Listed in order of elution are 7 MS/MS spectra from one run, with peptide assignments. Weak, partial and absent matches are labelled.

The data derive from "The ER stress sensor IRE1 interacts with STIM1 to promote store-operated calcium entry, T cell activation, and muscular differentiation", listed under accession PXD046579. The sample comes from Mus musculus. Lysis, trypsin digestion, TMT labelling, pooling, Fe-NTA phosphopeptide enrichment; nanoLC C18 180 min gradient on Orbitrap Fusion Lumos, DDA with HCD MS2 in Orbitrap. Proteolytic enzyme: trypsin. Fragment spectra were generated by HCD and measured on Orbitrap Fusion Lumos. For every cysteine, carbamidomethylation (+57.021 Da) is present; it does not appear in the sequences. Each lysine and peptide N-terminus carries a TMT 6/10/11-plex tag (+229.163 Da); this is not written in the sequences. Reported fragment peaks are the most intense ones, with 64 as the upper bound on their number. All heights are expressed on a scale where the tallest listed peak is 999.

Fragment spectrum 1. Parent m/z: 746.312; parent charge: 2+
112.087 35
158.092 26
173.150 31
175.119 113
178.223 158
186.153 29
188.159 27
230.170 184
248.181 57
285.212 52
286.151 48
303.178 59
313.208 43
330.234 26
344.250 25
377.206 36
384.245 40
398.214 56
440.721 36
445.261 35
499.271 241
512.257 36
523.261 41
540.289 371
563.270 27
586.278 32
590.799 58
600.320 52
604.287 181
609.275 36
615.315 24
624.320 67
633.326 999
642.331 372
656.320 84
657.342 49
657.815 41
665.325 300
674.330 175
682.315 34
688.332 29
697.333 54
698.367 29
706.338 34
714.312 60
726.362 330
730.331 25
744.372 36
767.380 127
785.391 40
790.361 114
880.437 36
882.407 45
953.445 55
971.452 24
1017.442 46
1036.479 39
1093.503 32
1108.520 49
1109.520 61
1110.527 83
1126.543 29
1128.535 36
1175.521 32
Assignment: M(+15.99)ADTGS(+79.97)PGM(+15.99)QR, probability 0.80; or M(+15.99)ADT(+79.97)GSPGM(+15.99)QR, probability 0.05
Matched peaks (top candidate): 175.12 y1, 303.18 y2, 604.29 y5, 377.21 b1, 563.27 b3, 158.09 y1-NH3, 286.15 y2-NH3, 540.29 y5-CH4SO, 730.33 y7-H3PO4, 1017.44 y10-H3PO4, 384.25 b2-CH4SO, 499.27 b3-CH4SO, 600.32 b4-CH4SO, 657.34 b5-CH4SO, 790.36 b6-H3PO4, 714.31 prec-CH4SO 2+, 112.09 imm(R-NH3), 230.17 whole tag

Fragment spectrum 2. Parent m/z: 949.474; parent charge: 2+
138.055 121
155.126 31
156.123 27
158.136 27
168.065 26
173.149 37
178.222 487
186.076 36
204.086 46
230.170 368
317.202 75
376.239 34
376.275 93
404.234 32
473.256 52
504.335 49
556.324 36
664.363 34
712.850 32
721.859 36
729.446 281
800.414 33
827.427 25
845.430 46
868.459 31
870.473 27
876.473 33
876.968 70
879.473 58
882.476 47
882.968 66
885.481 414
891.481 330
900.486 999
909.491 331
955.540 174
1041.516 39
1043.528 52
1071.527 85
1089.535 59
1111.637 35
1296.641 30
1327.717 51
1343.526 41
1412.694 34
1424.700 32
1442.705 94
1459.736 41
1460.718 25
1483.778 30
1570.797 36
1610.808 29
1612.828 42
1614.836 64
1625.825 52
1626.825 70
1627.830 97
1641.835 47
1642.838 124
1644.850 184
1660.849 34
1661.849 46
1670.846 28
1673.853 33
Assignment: SSS(+79.97)SERPEPQQK, probability 0.95
Matched peaks: 376.28 y1, 504.34 y2, 729.45 y4, 955.54 y6, 1111.64 y7, 556.32 y7 2+, 1327.72 y9, 664.36 y9 2+, 317.20 b1, 404.23 b2, 1483.78 y11-H3PO4, 473.26 b3-H3PO4, 845.43 b6-H3PO4, 1071.53 b8-H3PO4, 1296.64 b10-H3PO4, 1424.70 b11-H3PO4, 712.85 b11-H3PO4 2+, 376.24 a2, 900.49 prec-H3PO4 2+, 230.17 whole tag

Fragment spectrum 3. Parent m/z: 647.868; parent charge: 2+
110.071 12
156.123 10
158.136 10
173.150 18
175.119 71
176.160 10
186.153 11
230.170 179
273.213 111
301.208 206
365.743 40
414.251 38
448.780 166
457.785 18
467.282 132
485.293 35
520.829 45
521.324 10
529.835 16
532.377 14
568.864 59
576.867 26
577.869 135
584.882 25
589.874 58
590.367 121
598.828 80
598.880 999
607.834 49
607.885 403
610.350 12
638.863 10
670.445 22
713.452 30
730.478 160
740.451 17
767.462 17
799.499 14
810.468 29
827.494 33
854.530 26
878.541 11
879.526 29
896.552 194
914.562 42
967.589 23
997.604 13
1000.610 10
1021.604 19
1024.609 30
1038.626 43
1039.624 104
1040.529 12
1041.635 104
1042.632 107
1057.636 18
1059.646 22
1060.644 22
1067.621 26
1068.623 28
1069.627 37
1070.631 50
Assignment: APS(+79.97)PTKR, probability 0.99
Matched peaks: 175.12 y1, 532.38 y2, 730.48 y4, 365.74 y4 2+, 301.21 b1, 713.45 y4-NH3, 799.50 y5-H3PO4, 896.55 y6-H3PO4, 448.78 y6-H3PO4 2+, 467.28 b3-H3PO4, 273.21 a1, 598.88 prec-H3PO4 2+, 638.86 prec-H2O 2+, 230.17 whole tag

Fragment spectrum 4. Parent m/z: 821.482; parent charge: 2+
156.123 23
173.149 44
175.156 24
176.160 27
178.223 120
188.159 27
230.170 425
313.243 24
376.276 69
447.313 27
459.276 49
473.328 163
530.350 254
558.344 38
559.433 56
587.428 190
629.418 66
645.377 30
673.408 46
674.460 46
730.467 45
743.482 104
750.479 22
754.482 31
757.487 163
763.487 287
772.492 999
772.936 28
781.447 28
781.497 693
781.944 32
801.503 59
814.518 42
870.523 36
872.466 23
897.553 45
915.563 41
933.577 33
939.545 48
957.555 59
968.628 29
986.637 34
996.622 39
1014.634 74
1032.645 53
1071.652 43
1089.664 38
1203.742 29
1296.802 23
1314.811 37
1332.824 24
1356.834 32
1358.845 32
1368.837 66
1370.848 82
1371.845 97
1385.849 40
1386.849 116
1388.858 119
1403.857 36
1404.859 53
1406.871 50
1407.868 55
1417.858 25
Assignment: KSS(+79.97)ATVGPK, probability 0.99
Matched peaks: 376.28 y1, 473.33 y2, 530.35 y3, 629.42 y4, 730.47 y5, 801.50 y6, 587.43 b1, 674.46 b2, 870.52 y7-H3PO4, 957.56 y8-H3PO4, 743.48 b3-H3PO4, 814.52 b4-H3PO4, 915.56 b5-H3PO4, 1014.63 b6-H3PO4, 1071.65 b7-H3PO4, 559.43 a1, 772.49 prec-H3PO4 2+, 230.17 whole tag

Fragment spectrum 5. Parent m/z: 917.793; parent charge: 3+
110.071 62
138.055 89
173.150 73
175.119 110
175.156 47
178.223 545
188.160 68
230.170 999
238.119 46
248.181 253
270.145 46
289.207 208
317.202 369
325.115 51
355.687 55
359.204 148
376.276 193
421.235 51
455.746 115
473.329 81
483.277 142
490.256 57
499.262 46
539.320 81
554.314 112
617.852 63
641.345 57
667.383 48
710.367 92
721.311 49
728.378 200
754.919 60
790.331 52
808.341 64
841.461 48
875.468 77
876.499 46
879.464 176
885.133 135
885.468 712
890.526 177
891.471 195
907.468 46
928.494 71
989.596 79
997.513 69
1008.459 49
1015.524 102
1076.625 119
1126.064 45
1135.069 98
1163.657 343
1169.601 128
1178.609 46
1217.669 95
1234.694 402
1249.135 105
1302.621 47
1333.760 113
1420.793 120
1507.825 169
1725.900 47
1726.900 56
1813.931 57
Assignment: SPS(+79.97)ASSLSSMSSVASSVSSKPSR, probability 0.90
Matched peaks: 175.12 y1, 359.20 y3, 890.53 y6, 989.60 y7, 1076.63 y8, 1163.66 y9, 1234.69 y10, 617.85 y10 2+, 1333.76 y11, 667.38 y11 2+, 1420.79 y12, 1507.83 y13, 1725.90 y15, 317.20 b1, 1217.67 y10-NH3, 483.28 b3-H3PO4, 554.31 b4-H3PO4, 641.35 b5-H3PO4, 721.31 b5-H2O, 728.38 b6-H3PO4, 808.34 b6-H2O, 841.46 b7-H3PO4, 928.49 b8-H3PO4, 1008.46 b8-H2O, 1015.52 b9-H3PO4, 289.21 a1, 885.13 prec-H3PO4 3+, 230.17 whole tag, 1726.90 y15 13C

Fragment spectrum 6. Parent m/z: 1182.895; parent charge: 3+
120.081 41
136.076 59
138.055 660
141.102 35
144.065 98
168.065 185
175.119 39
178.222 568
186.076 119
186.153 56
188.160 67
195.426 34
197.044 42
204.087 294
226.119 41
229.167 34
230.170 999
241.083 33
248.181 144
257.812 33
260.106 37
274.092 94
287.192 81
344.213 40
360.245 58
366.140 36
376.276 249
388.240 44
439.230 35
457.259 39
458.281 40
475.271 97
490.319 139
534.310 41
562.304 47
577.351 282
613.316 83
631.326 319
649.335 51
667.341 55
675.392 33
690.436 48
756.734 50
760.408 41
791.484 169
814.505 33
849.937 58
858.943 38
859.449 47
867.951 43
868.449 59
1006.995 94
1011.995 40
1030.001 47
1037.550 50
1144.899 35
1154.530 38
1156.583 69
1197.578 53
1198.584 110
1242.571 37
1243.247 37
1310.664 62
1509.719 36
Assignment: GTSSSPAASKGTEDY(+79.97)CVICMDTISNK, probability 0.40; or GTSSSPAAS(+79.97)KGTEDYCVICMDTISNK, probability 0.30; or GTSSSPAASKGT(+79.97)EDYCVICMDTISNK, probability 0.15; or GTSSS(+79.97)PAASKGTEDYCVICMDTISNK, probability 0.15
Matched peaks (top candidate): 376.28 y1, 490.32 y2, 577.35 y3, 690.44 y4, 791.48 y5, 1037.55 y7, 1197.58 y8, 1310.66 y9, 287.19 b1, 388.24 b2, 475.27 b3, 562.30 b4, 649.34 b5, 867.95 b14 2+, 457.26 b3-H2O, 631.33 b5-H2O, 858.94 b14-H2O 2+, 360.25 a2, 534.31 a4, 136.08 imm(Y), 230.17 whole tag, 859.45 b14-H2O 2+ 13C, 868.45 b14 2+ 13C

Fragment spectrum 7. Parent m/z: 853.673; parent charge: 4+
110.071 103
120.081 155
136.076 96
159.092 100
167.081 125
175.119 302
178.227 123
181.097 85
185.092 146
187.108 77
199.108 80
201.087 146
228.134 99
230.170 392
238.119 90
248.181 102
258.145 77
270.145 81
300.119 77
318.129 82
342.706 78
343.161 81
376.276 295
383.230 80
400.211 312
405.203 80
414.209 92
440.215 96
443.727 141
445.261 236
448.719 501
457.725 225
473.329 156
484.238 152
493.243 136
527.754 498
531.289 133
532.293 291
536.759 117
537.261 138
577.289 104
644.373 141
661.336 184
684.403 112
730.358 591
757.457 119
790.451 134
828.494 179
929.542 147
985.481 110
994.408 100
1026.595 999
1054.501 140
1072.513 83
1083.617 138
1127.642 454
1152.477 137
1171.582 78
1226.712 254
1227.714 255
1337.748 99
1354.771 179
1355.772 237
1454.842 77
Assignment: GSASES(+79.97)PSASVAEATTTDVQVTPTALLQLDR, probability 0.99
Matched peaks: 175.12 y1, 531.29 y4, 644.37 y5, 757.46 y6, 828.49 y7, 929.54 y8, 1026.60 y9, 1127.64 y10, 1226.71 y11, 1354.77 y12, 445.26 b3, 532.29 b4, 661.34 b5, 1337.75 y12-NH3, 730.36 b6-H3PO4, 994.41 b8-H2O, 985.48 b9-H3PO4, 1072.51 b10-H3PO4, 1152.48 b10-H2O, 1171.58 b11-H3PO4, 167.08 int PS-H2O, 181.10 int TP-H2O, 185.09 int PS, 187.11 int SV, 199.11 int TP, 201.09 int AE, 228.13 int VQ, 258.15 int ASV, 270.15 int PTA, 300.12 int TTD-H2O, 318.13 int TTD, 343.16 int DVQ, 383.23 int PTAL, 230.17 whole tag, 1227.71 y11 13C, 1355.77 y12 13C